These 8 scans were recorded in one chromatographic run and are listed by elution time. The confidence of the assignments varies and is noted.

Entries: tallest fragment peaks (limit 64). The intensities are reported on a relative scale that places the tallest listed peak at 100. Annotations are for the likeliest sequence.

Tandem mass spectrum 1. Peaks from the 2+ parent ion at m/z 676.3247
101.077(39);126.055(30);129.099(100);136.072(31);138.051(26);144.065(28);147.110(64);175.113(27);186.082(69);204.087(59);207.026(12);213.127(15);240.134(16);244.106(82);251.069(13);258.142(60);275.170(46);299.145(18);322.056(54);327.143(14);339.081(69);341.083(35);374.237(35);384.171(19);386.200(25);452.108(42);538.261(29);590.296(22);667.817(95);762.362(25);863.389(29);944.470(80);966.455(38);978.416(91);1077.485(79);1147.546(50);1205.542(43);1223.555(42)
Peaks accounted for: y1+ = 147.110, y2+ = 275.170, y3+ = 374.237, y7+ = 762.362, y9+ = 966.455, y12+ = 1223.555, b4+ = 386.200, b6+ = 590.296, b9+ = 863.389, b10+ = 978.416, b11+ = 1077.485, b12+ = 1205.542, y2-NH3+ = 258.142, b3-NH3+ = 240.134, p-NH3++ = 667.817
Best candidate: KGAEGFSADDVQK (prob. 0.99)

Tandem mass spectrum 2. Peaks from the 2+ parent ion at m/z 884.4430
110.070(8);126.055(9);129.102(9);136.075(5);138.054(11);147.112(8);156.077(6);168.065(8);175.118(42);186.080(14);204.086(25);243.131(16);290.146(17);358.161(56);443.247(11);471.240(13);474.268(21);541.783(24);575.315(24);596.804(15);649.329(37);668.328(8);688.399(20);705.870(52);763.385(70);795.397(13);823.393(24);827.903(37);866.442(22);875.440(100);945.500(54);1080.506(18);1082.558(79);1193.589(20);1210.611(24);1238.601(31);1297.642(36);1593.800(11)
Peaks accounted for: y1+ = 175.118, y2+ = 290.146, y4+ = 474.268, y5+ = 575.315, y6+ = 688.399, y8+ = 945.500, y9+ = 1082.558, y9++ = 541.783, y10+ = 1210.611, y11+ = 1297.642, y11++ = 649.329, y12++ = 705.870, y13++ = 763.385, y14++ = 827.903, b2+ = 243.131, b3+ = 358.161, b4+ = 471.240, b7+ = 823.393, b10+ = 1193.589, y10-H2O++ = 596.804, b6-H2O+ = 668.328, a4+ = 443.247, a7+ = 795.397, p-H2O++ = 875.440, imm H = 110.070
Best candidate: IEDLSQHQQ[Deamidated]LTAIDR (prob. 0.70) / IEDLSQHQ[Deamidated]QLTAIDR (prob. 0.30)
The doubt is over which residue is modified.

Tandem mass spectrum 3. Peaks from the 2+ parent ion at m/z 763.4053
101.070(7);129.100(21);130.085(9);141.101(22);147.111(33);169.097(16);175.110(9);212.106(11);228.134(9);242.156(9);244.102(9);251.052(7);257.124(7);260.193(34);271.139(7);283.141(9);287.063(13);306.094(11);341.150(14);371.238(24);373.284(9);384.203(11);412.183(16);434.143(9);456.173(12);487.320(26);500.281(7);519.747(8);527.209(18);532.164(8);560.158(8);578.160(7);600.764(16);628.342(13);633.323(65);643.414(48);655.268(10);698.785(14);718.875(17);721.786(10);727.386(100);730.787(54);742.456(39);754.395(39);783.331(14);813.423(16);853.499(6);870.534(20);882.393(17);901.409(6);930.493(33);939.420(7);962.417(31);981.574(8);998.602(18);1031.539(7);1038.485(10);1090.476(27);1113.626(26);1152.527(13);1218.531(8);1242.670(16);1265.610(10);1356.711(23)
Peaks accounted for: y1+ = 147.111, y2+ = 260.193, y3+ = 373.284, y4+ = 487.320, y6+ = 643.414, y8+ = 870.534, y9+ = 998.602, y10+ = 1113.626, y11+ = 1242.670, y12+ = 1356.711, y13++ = 727.386, b2+ = 169.097, b3+ = 283.141, b4+ = 412.183, b5+ = 527.209, b6+ = 655.268, b7+ = 783.331, b8+ = 882.393, b9+ = 939.420, b10+ = 1038.485, b11+ = 1152.527, b12+ = 1265.610, y1-NH3+ = 130.085, y9-NH3+ = 981.574, y13-NH3++ = 718.875, a2+ = 141.101, p-NH3++ = 754.395, int QV = 228.134, int QQ = 257.124, int GVN = 271.139, int PNED = 456.173, imm Q = 101.070
Best candidate: APNEDQQVGVNIIK as its M+1 isotope (prob. 0.99)

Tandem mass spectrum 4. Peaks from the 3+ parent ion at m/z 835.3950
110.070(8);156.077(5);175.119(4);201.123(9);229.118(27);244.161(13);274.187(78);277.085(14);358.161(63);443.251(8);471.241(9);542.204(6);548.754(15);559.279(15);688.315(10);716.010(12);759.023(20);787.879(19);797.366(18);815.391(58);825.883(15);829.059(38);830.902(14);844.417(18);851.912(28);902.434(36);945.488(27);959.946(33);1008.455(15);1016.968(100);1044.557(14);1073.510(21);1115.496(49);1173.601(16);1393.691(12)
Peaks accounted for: y1+ = 175.119, y2+ = 274.187, y7+ = 815.391, y10++ = 548.754, y14++ = 787.879, y16++ = 851.912, y17++ = 902.434, y18++ = 959.946, y19++ = 1016.968, y20++ = 1073.510, y20+++ = 716.010, y21+++ = 759.023, y22+++ = 797.366, b2+ = 229.118, b3+ = 358.161, b4+ = 471.241, b21++ = 1115.496, y19-NH3++ = 1008.455, a2+ = 201.123, a4+ = 443.251, p-H2O+++ = 829.059, imm H = 110.070
Best candidate: LDEINDTGAHIIDSGHPEAEDVR as its M+1 isotope (prob. 0.99)

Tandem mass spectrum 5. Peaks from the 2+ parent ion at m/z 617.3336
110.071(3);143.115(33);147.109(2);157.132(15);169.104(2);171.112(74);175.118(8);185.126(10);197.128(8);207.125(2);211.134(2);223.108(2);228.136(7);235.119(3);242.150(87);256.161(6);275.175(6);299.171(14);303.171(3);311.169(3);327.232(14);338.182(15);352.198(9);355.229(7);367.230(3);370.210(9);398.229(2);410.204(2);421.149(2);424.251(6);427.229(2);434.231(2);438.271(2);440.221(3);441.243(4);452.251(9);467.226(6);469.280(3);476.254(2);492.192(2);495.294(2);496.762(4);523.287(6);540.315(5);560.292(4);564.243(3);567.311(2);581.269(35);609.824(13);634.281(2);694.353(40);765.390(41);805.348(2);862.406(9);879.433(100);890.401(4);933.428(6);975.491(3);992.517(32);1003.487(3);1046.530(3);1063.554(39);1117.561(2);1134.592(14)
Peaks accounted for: y1+ = 175.118, y2+ = 338.182, y3+ = 467.226, y4+ = 581.269, y5+ = 694.353, y6+ = 765.390, y7+ = 879.433, y7++ = 440.221, y8+ = 992.517, y8++ = 496.762, y9+ = 1063.554, y10+ = 1134.592, b2+ = 171.112, b3+ = 242.150, b5+ = 469.280, b6+ = 540.315, y4-NH3+ = 564.243, y7-NH3+ = 862.406, y8-NH3+ = 975.491, y9-NH3+ = 1046.530, y10-NH3+ = 1117.561, b5-NH3+ = 452.251, b6-NH3+ = 523.287, int LN = 228.136, int ALN = 299.171, int AALN = 370.210
Best candidate: VAALNAINQ[Deamidated]YR (prob. 0.98)

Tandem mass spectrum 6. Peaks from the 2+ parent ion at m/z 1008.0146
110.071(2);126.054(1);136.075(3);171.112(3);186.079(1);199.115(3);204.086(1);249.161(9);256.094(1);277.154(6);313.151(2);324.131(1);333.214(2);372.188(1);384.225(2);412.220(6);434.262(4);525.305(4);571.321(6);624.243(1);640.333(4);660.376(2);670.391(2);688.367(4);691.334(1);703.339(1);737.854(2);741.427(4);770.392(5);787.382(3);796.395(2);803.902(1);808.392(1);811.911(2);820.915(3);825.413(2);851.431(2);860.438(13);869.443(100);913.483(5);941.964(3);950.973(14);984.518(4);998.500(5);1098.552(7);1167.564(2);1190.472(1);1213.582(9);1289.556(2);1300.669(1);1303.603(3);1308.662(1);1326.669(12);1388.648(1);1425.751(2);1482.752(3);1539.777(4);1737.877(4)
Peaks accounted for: y3+ = 333.214, y4+ = 434.262, y5+ = 571.321, y6+ = 670.391, y7+ = 741.427, y9+ = 913.483, y10+ = 984.518, y11+ = 1098.552, y12+ = 1213.582, y13+ = 1326.669, y15+ = 1482.752, y16+ = 1539.777, y16++ = 770.392, y17++ = 820.915, y18+ = 1737.877, y18++ = 869.443, y19++ = 950.973, b2+ = 277.154, b7+ = 688.367, y13-H2O+ = 1308.662, y17-H2O++ = 811.911, y18-H2O++ = 860.438, y19-H2O++ = 941.964, a2+ = 249.161, a7+ = 660.376, int AV = 171.112, int PTGG = 313.151, int PTGGV = 412.220, int PTGGVL = 525.305, imm H = 110.071, imm Y = 136.075
Best candidate: IYPTGGVLDNAGDAVHTSVK as its M+1 isotope (prob. 0.99)

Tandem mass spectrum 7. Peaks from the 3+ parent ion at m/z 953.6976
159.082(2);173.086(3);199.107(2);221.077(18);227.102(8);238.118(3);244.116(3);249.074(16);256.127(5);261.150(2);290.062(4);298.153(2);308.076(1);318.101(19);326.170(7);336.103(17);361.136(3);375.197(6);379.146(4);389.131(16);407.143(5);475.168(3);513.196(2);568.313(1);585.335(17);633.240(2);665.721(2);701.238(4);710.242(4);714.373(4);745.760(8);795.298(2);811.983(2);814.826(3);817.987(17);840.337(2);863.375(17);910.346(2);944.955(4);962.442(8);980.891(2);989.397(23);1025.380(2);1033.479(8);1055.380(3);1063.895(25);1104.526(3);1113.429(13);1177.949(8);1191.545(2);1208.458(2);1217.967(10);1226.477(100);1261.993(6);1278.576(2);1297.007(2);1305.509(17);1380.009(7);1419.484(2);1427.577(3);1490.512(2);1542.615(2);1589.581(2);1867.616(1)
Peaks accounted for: y4+ = 375.197, y6+ = 585.335, y7+ = 714.373, y8+ = 863.375, y9+ = 962.442, y10+ = 1033.479, y11+ = 1104.526, y12+ = 1191.545, y13+ = 1278.576, y14+ = 1427.577, y15+ = 1542.615, y16++ = 840.337, y19++ = 989.397, y20++ = 1063.895, y21++ = 1113.429, y22++ = 1177.949, y23++ = 1226.477, y24++ = 1261.993, y25++ = 1305.509, y26++ = 1380.009, b2+ = 249.074, b3+ = 336.103, b4+ = 407.143, b6+ = 633.240, y6-NH3+ = 568.313, y19-NH3++ = 980.891, y20-NH3++ = 1055.380, y23-NH3++ = 1217.967, y25-NH3++ = 1297.007, b4-H2O+ = 389.131, a2+ = 221.077, a4+ = 379.146, int PE-CO = 199.107, int PE = 227.102, int SAP-H2O = 238.118, int SAP = 256.127, int PEV = 326.170, int PEVC[Methylthio] = 475.168
Best candidate: VC[Methylthio]SAPEVC[Methylthio]PSNHDC[Methylthio]SSAAVC[Methylthio]EPLGGNK as its M+1 isotope (prob. 0.99)

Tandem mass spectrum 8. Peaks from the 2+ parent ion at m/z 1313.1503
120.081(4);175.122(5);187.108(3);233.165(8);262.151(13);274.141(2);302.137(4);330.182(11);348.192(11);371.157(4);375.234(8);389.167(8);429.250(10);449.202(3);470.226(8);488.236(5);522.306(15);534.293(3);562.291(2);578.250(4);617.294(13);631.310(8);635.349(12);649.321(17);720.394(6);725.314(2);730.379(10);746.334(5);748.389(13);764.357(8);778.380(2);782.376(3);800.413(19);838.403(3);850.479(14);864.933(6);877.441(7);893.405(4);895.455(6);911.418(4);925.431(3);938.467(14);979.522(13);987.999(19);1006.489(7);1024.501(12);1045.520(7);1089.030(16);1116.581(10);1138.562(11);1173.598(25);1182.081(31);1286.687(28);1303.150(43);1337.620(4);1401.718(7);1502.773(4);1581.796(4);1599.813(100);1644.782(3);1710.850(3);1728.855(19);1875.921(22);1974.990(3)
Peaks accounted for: y1+ = 175.122, y2+ = 262.151, y3+ = 375.234, y4+ = 522.306, y7+ = 850.479, y8+ = 979.522, y9+ = 1116.581, y10+ = 1173.598, y11+ = 1286.687, y12+ = 1401.718, y13+ = 1502.773, y14+ = 1599.813, y14++ = 800.413, y15+ = 1728.855, y15++ = 864.933, y16+ = 1875.921, y16++ = 938.467, y17+ = 1974.990, y17++ = 987.999, y18++ = 1045.520, y19++ = 1089.030, y20++ = 1138.562, y21++ = 1182.081, b3+ = 348.192, b5+ = 534.293, b6+ = 649.321, b7+ = 748.389, b8+ = 895.455, b9+ = 1024.501, b12+ = 1337.620, b15+ = 1644.782, y14-H2O+ = 1581.796, y15-H2O+ = 1710.850, b3-H2O+ = 330.182, b4-H2O+ = 429.250, b6-H2O+ = 631.310, b7-H2O+ = 730.379, b8-H2O+ = 877.441, b9-H2O+ = 1006.489, a2+ = 233.165, a7+ = 720.394, p-H2O++ = 1303.150, int SV = 187.108, int SVS = 274.141, int VSD = 302.137, int SVSD = 389.167, int SDVF = 449.202, imm F = 120.081
Best candidate: FISVSDVFEPTDLGHESQIFISR as its M+2 isotope (prob. 0.90)

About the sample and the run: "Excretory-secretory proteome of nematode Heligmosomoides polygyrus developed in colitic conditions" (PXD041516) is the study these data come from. The sample material stems from Heligmosomoides polygyrus bakeri. The study compares the excretory-secretory proteins of Heligmosomoides polygyrus bakeri fourth-stage larvae, males and females, that developed in mice with dextran sulphate sodium-induced colitis or in untreated control mice. Larvae were collected six days after infection, cultured by sex, and their secreted proteins identified by LC-MS/MS. The protein sample was treated with trypsin for digestion. Instrument: LTQ Orbitrap Elite.